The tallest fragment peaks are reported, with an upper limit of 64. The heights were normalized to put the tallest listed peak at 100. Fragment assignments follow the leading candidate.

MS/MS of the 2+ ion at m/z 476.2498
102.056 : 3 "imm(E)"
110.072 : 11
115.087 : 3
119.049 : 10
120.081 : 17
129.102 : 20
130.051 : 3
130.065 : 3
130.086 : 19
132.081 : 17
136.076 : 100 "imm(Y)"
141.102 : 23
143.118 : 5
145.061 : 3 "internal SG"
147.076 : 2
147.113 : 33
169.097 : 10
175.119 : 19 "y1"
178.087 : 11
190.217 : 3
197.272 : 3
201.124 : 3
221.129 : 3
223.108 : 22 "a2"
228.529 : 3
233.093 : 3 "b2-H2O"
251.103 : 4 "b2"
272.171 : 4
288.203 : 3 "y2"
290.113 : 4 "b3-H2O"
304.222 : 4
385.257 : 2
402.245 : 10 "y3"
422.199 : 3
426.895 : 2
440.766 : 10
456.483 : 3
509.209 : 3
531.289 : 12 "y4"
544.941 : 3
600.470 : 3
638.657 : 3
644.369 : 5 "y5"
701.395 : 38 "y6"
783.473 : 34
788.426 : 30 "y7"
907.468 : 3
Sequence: YSGLENIR 99%
PTMs: none
Chemical formula: C41H66N12O14
Share of listed intensity explained: 48%
Backbone bonds with an ion: 7 of 7
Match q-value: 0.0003
Organism: Homo sapiens
Peptide ends: one end was not made by the enzyme
Order not shown by the fragments: none

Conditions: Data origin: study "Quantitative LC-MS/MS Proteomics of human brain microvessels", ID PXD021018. Organism: Homo sapiens. The sample: material: brain microvessels; extract: tryptic peptides (FASP). Proteolytic enzyme: trypsin. The peptide ions were fragmented by HCD; the mass spectrometer was Q Exactive HF.